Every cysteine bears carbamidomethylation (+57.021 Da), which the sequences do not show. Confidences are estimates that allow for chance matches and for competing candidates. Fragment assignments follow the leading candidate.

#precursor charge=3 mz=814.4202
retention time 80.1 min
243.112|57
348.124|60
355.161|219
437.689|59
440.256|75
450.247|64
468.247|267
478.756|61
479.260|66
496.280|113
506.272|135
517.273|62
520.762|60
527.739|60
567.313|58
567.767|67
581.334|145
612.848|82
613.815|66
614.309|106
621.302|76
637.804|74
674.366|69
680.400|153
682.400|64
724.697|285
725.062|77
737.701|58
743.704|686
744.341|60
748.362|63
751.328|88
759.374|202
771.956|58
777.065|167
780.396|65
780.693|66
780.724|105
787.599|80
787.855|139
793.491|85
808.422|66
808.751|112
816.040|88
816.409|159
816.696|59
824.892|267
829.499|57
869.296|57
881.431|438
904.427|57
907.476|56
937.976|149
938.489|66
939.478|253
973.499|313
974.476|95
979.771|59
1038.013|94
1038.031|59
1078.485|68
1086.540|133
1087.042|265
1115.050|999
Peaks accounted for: -
Match: unknown
Neutral mass: 2440.239 Da

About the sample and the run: The sample analysed here came from Adineta vaga. Recorded for this sample: material: whole animal soluble protein extract. For digestion, trypsin was used. Instrument for these spectra: timsTOF Pro.